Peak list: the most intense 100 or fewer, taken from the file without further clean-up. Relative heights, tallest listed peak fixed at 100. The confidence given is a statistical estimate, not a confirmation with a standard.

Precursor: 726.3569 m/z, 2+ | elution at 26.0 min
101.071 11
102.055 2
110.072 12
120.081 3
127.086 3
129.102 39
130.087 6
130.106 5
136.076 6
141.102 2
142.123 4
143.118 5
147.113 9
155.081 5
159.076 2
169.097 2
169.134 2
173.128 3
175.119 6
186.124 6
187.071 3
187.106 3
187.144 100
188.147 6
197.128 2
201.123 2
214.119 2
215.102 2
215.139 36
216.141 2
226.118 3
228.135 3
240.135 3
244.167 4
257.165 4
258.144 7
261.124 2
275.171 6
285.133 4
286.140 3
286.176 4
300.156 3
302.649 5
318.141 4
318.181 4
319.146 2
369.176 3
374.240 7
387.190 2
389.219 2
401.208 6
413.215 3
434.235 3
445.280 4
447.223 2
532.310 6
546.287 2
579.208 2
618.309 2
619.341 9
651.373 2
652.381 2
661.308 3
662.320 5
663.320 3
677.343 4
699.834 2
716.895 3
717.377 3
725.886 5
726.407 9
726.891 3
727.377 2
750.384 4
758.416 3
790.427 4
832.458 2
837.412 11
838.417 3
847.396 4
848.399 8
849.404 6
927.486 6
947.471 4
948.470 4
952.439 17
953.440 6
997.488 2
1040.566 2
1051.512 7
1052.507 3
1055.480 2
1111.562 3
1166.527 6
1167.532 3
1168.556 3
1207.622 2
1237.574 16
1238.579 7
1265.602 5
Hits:
  TIADVDSMSSAVQK 0.99
Calculated mass: 1450.6974 Da; Explained intensity: 62%; Precursor neutral mass: 1450.699 Da
Assignments: immonium Q at 101.071, y1-H2O at 129.102, y1-NH3 at 130.087, y1-H2O isotope at 130.106, y1 at 147.113, int SA at 159.076, int AD at 187.071, int DV-CO at 187.106, a2 at 187.144, a2 isotope at 188.147, b2-H2O at 197.128, int DV at 215.102, b2 at 215.139, b2 isotope at 216.141, int VQ at 228.135, y2-NH3 at 258.144, y2 at 275.171, int ADV at 286.140, b3 at 286.176, int IAD at 300.156, y3 at 374.240, b4 at 401.208, y4 at 445.280, y5 at 532.310, y6 at 619.341, y7 at 750.384, y8 at 837.412, y8 isotope at 838.417, y9 at 952.439, y9 isotope at 953.440, y10 at 1051.512, y10 isotope at 1052.507, y11 at 1166.527, y11 isotope at 1167.532, y12 at 1237.574, y12 isotope at 1238.579

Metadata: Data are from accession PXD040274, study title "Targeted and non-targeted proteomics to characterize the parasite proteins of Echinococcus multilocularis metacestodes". organism=Echinococcus multilocularis. Experimental condition: material: metacestode vesicle tissue; method: nanoLC C18, Q Exactive, data-dependent label-free. Enzyme used for proteolysis: trypsin. MS/MS fragmentation: HCD.